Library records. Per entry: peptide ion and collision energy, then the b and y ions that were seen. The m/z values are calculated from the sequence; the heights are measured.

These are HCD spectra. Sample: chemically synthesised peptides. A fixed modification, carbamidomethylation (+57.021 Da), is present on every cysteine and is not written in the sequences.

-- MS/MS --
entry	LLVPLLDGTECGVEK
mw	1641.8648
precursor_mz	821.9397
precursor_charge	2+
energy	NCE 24
147.113(10) y1
227.175(320) b2
276.155(20) y2
326.244(110) b3
536.381(10) b5
592.276(10) y5
649.465(30) b6
659.321(1000) y12²⁺
708.856(210) y13²⁺
721.319(10) y6
822.366(230) y7
879.388(70) y8
994.415(100) y9
1107.499(90) y10
1220.583(30) y11
1317.635(440) y12
1416.704(30) y13

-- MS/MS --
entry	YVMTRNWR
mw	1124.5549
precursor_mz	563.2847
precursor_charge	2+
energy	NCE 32
175.119(884) y1
263.139(1000) b2
316.175(70) y4²⁺
361.198(116) y2
366.699(116) y5²⁺
432.219(209) y6²⁺
475.241(256) y3
481.753(209) y7²⁺
651.328(140) b5
732.390(93) y5
765.371(186) b6
863.430(163) y6
951.451(302) b7

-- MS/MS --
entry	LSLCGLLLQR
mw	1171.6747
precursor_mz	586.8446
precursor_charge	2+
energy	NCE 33
175.119(100) y1
201.123(260) b2
303.178(130) y2
314.207(30) b3
416.262(250) y3
430.245(210) y7²⁺
474.238(20) b4
486.787(90) y8²⁺
529.346(380) y4
531.260(20) b5
642.430(140) y5
644.344(20) b6
699.451(1000) y6
859.482(960) y7
972.566(310) y8
1059.598(240) y9

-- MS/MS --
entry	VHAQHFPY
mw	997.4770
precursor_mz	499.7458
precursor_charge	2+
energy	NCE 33
182.081(60) y1
237.135(220) b2
279.134(1000) y2
287.148(70) b5²⁺
308.172(80) b3
360.682(40) b6²⁺
409.209(10) b7²⁺
426.202(70) y3
436.230(90) b4
450.212(90) y7²⁺
563.261(20) y4
573.289(220) b5
720.358(150) b6
762.357(40) y6

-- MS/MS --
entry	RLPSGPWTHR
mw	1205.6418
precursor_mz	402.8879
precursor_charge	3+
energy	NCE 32
156.593(30) y2²⁺
175.119(330) y1
207.116(30) y3²⁺
270.192(210) b2
304.679(20) b6²⁺
312.178(190) y2
348.682(110) y5²⁺
377.193(20) y6²⁺
397.719(10) b7²⁺
413.226(600) y3
454.277(100) b4
511.299(1000) b5
599.305(540) y4
608.352(20) b6
696.358(90) y5
753.379(30) y6
794.431(20) b7
840.411(30) y7

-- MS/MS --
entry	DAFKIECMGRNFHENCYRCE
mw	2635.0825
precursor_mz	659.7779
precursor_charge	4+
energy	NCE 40
148.060(390) y1
187.071(560) b2
308.091(390) y2
334.140(60) b3
464.192(340) y3
575.319(130) b5
584.219(120) y8²⁺
627.255(440) y4
661.803(150) b11²⁺
768.324(90) y17³⁺
787.286(550) y5
821.336(180) y12²⁺
886.856(220) y13²⁺
901.329(1000) y6
966.871(630) y14²⁺
1030.372(580) y7
1031.393(940) y15²⁺
1087.935(410) y16²⁺
1167.431(180) y8
1314.499(60) y9

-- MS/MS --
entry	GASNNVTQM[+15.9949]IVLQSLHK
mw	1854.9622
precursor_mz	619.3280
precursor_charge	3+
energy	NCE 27
129.066(190) b2
147.113(50) y1
216.098(90) b3
284.172(80) y2
306.677(10) y5²⁺
330.141(20) b4
363.219(60) y6²⁺
397.256(30) y3
412.753(50) y7²⁺
444.184(40) b5
469.295(30) y8²⁺
484.288(130) y4
542.813(90) y9²⁺
606.842(130) y10²⁺
612.346(160) y5
644.300(20) b7
657.366(1000) y11²⁺
706.900(420) y12²⁺
725.430(420) y6
763.922(380) y13²⁺
772.358(20) b8
820.943(210) y14²⁺
824.499(300) y7
864.459(350) y15²⁺
919.394(40) b9
937.583(110) y8
1032.478(30) b10
1084.618(90) y9
1212.677(20) y10
1313.725(40) y11

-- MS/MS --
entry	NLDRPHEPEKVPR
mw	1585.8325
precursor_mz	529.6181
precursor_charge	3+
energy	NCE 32
175.119(270) y1
228.134(130) b2
250.171(20) y4²⁺
272.172(120) y2
343.161(20) b3
363.219(1000) y6²⁺
367.191(340) b6²⁺
371.240(130) y3
427.740(40) y7²⁺
431.712(360) b7²⁺
480.238(40) b8²⁺
499.262(60) b4
499.335(320) y4
544.796(50) y9²⁺
622.847(140) y10²⁺
628.378(190) y5
680.360(700) y11²⁺
725.430(860) y6
733.374(280) b6
736.902(190) y12²⁺
854.473(60) y7
862.417(380) b7

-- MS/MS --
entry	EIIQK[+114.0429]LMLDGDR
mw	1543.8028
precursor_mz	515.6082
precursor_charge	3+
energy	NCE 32
175.119(230) y1
243.134(360) b2
288.143(40) y5²⁺
347.167(640) y3
462.194(810) y4
484.277(370) b4
531.274(130) y8²⁺
575.278(1000) y5
651.845(80) y10²⁺
706.319(880) y6
708.387(120) y11²⁺
819.403(280) y7
839.499(50) b6
1061.541(150) y8
1189.599(60) y9

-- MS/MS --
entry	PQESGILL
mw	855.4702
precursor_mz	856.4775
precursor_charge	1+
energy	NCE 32
226.119(860) b2
245.186(70) y2
355.161(1000) b3
442.193(280) b4
499.215(540) b5
612.299(620) b6
631.366(20) y6
725.383(210) b7
759.425(10) y7

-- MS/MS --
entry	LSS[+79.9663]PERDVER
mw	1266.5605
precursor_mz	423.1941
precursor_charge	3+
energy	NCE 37
175.119(1000) y1
201.123(80) b2
304.162(110) y2
337.683(270) y5²⁺
402.204(90) y6²⁺
403.230(480) y3
450.730(750) y7²⁺
518.257(290) y4

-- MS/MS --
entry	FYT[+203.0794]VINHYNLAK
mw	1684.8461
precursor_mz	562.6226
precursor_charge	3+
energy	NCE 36
147.113(470) y1
218.150(440) y2
311.139(1000) b2
331.234(140) y3
430.225(120) y7²⁺
445.277(340) y4
486.767(240) y8²⁺
536.301(200) y9²⁺
608.340(410) y5
714.334(60) b4
745.399(470) y6
827.419(30) b5
859.442(690) y7
972.526(700) y8
1071.595(290) y9

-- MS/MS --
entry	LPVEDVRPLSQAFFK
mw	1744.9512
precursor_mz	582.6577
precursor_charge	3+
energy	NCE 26
147.113(83) y1
211.144(194) b2
294.181(83) y2
310.213(56) b3
554.282(194) b5
596.846(1000) y10²⁺
653.350(56) b6
654.359(194) y11²⁺
718.880(639) y12²⁺
768.414(833) y13²⁺
816.941(667) y14²⁺